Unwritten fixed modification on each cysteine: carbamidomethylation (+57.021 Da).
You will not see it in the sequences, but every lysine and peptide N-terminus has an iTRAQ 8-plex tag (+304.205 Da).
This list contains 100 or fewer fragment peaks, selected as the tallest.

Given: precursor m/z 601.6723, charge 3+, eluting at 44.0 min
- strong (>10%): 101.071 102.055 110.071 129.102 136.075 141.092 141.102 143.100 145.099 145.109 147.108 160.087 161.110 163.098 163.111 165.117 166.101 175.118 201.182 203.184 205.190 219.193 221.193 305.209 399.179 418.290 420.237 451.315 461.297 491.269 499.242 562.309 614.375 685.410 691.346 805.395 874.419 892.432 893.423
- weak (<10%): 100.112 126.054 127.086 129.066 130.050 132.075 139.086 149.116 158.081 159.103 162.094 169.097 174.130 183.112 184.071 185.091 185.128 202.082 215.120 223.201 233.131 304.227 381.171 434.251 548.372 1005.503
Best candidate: DAAENSLIAYK, probability 99%
Modifications: only the fixed ones | Calculated mass: 1802.0035 Da | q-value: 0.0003 | Measured neutral mass: 1801.995 Da
Assigned peaks:
- 451.315: y1+
- 136.075: immonium Y
- 305.209: intact tag
- 892.432: b6+
- 420.237: b1+
- 691.346: b4+
- 562.309: b3+
- 614.375: y2+
- 102.055: immonium E
- 685.410: y3+
- 874.419: b6-H2O+
- 805.395: b5+
- 491.269: b2+
- 1005.503: b7+

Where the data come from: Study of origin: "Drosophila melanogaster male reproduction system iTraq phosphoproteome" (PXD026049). Derived from Drosophila melanogaster. The study asks how Wolbachia (wMel) infection changes the phosphoproteome of the male reproductive system of Drosophila melanogaster, in relation to spermatogenesis. Male reproductive systems from Wolbachia-infected flies and uninfected (Wolbachia-free) flies were compared in three biological replicates each using iTRAQ labelling and phosphopeptide enrichment. Sample conditions: material: male reproductive system (testis, accessory gland, ejaculatory duct, ejaculatory bulb); extract: TiO2 phosphopeptide enrichment; mixed conditions: Wolbachia wMel-infected and uninfected males, 3 replicates each. Peptides were generated by digestion with trypsin. Tandem mass spectra were obtained on Q Exactive HF by means of HCD fragmentation.